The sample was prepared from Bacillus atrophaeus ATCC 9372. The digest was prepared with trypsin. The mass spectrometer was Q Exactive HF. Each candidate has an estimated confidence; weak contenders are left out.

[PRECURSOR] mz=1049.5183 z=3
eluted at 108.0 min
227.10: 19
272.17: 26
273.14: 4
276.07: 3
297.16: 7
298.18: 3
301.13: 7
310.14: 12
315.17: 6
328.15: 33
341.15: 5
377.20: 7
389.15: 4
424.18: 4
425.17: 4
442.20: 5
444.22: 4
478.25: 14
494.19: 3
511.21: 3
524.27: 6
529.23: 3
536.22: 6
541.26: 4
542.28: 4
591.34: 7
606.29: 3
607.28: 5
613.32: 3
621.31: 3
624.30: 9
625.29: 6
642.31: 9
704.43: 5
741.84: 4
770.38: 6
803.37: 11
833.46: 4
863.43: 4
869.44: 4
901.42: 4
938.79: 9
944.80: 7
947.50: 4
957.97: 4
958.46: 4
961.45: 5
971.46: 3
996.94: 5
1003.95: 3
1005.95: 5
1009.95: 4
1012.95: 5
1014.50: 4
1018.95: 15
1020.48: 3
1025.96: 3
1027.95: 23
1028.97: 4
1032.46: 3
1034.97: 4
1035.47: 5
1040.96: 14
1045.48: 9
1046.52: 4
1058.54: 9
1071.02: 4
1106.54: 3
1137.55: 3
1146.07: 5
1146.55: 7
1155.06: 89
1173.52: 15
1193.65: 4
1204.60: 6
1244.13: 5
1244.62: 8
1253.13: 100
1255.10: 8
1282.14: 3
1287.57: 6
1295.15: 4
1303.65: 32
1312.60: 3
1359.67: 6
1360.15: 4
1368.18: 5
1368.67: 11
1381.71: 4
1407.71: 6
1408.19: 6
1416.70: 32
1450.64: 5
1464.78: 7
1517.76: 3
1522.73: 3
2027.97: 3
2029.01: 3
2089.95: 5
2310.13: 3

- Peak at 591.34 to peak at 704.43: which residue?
  The gap is 113.09, which matches leucine or isoleucine (L/I), residue mass 113.08.

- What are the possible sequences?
  1. ISNPETPVPATSQMNDRDFVNELLTTEK	almost certain

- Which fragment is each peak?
  1253.13: y22++
1155.06: y20++
328.15: int(PET)
1416.70: y25++
1303.65: y23++
227.10: int(PE)
478.25: y4
310.14: int(PET-H2O)
1368.67: y24++ M+1
624.30: b6-H2O
642.31: b6
1244.62: y22-NH3++
297.16: b3-H2O
591.34: y5
1146.55: y20-NH3++
377.20: y3
1464.78: y12
944.80: y25+++
1204.60: y21++
625.29: b6-NH3
524.27: int(PETPV)
1408.19: y25-NH3++
315.17: b3
1407.71: y25-H2O++
1359.67: y24-NH3++
341.15: int(NPE)
1368.18: y24++
442.20: int(NPET)
704.43: y6
1146.07: y20-H2O++
1244.13: y22-H2O++
1193.65: y10
947.50: y8
1071.02: y18++
541.26: b5
1295.15: y23-NH3++
833.46: y7
1020.48: y17++
1106.54: y19++
298.18: int(TPV)